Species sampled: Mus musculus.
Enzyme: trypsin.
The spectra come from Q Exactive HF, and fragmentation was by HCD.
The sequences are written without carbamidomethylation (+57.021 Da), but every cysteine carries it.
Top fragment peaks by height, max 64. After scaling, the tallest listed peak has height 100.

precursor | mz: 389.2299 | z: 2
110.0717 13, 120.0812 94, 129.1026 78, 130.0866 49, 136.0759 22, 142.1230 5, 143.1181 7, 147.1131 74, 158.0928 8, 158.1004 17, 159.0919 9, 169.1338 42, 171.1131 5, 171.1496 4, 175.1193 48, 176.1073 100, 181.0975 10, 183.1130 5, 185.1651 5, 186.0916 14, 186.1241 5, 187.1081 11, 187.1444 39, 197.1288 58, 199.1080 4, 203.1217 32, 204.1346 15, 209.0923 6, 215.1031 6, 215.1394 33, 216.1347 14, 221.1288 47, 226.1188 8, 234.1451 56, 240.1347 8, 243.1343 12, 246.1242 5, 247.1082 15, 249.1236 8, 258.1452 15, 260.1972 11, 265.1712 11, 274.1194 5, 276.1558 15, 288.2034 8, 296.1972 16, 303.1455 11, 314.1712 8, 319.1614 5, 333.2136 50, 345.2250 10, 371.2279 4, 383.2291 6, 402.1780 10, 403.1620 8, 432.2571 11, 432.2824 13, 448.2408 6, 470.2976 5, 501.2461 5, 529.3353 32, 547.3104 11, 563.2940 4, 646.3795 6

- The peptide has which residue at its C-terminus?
  Lysine, i.e. K.

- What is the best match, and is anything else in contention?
  FTPVVSK, 98%

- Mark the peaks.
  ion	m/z
F immonium	120.0812
y1-H2O	129.1026
y1-NH3	130.0866
y1	147.1131
y2-H2O	216.1347
a2	221.1288
y2	234.1451
b2	249.1236
y5^2	265.1712
PVV internal	296.1972
y3	333.2136
PVVS internal	383.2291
y4	432.2824
y5	529.3353

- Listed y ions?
  y1, y2, y3, y4 and y5.

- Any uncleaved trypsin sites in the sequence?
  No missed cleavages.

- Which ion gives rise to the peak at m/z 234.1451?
  That peak, m/z 234.1451, is y2: the last 2 residues (SK), charge 1+.

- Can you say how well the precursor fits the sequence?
  m/z (calc) = 389.2289; error = +2.6 ppm.